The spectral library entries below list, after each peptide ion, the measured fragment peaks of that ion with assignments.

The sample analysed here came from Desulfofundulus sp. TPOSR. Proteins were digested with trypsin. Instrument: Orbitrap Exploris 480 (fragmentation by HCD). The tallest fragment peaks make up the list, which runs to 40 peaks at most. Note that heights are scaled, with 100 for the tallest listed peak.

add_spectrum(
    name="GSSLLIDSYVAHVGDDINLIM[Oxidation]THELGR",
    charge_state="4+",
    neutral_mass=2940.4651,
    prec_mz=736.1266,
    MZ=[129.103, 136.076, 173.129, 196.072, 199.181, 201.125, 214.083, 227.177, 299.173, 308.172, 317.183, 327.167, 345.179, 430.268, 458.263, 474.268, 611.329, 712.376, 752.711, 791.056, 795.412, 800.393, 800.896, 807.410, 828.747, 845.118, 849.937, 859.411, 866.444, 867.116, 886.461, 908.494, 918.462, 953.973, 972.502, 1003.515, 1085.575, 1186.082, 1286.575, 1399.659],
    I=[20, 23, 26, 23, 48, 32, 59, 26, 22, 20, 33, 50, 35, 25, 36, 20, 27, 36, 28, 58, 38, 25, 28, 28, 100, 20, 31, 96, 49, 28, 24, 23, 51, 44, 49, 33, 24, 23, 22, 28],
    assignment=["", "imm(Y)", "SL-CO internal", "", "LL-CO internal", "SL internal", "b3-H2O", "LL internal", "", "VAH internal", "a4", "b4-H2O", "b4", "a5", "b5", "y4", "y5", "y6", "y20+++", "y21+++", "y7-CH4SO", "y14++", "y14++ 13C", "", "y22+++", "", "y15++", "y7", "y23+++", "", "y16-CH4SO++", "y8-CH4SO", "y16++", "y17++", "y8", "y18++", "y9", "y21++", "", ""]
)
Confidence: 0.99